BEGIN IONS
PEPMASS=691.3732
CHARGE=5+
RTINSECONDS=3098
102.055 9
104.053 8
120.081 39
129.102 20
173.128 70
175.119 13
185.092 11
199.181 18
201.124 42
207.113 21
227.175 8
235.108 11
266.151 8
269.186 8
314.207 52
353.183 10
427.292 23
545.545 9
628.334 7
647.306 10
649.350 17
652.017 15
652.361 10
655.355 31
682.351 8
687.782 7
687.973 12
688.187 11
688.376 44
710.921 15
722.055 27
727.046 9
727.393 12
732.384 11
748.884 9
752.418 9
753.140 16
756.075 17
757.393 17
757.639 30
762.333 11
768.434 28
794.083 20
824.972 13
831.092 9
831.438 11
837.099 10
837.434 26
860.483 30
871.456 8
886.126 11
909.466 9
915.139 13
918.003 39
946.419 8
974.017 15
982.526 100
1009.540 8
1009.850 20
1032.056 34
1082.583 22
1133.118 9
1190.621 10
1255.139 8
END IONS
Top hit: SIIIPSVSFEDTTVEDAIDYLRKKSIELDR
Reliability: 99%
Other candidates: none
Modified residues: none | Monoisotopic mass: 3451.8086 Da | Matched intensity: 71% | Cleavages seen: 18 of 29 | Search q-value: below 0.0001 | Protein match: Type II and III secretion system protein (Amuc_1098, B2UR39) | Residues: 289-318 | Species: Akkermansia muciniphila
What each peak is:
y1: 175.119
y6: 732.384
y7: 860.483
y11^2: 710.921
y12^2: 768.434
y13^2: 824.972
y15^2: 918.003
y16^2: 982.526
y16^3: 655.355
y17^2: 1032.056
y17^3: 688.376
y18^2: 1082.583
y18^3: 722.055
y19^2: 1133.118
y20^2: 1190.621
y20^3: 794.083
y21^2: 1255.139
y21^3: 837.099
y22^3: 886.126
y23^3: 915.139
b2: 201.124
b3: 314.207
b4: 427.292
y5-NH3: 628.334
y16-NH3^2: 974.017
a2: 173.128
internal-PS: 185.092
internal-II-CO: 199.181
internal-SF-CO: 207.113
internal-II: 227.175
internal-SF: 235.108
internal-PSVSFE: 647.306
imm. E: 102.055
imm. F: 120.081
y21^3 M+1: 837.434

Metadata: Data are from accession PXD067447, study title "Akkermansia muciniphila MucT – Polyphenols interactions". organism=Akkermansia muciniphila ATCC BAA-835. Experimental condition: strain: MucT (ATCC BAA-835); material: cells; medium: basal medium; treatment: vehicle control; time: 12 h. The enzyme used for digestion was trypsin. Spectra from Orbitrap Exploris 480, fragmentation method HCD.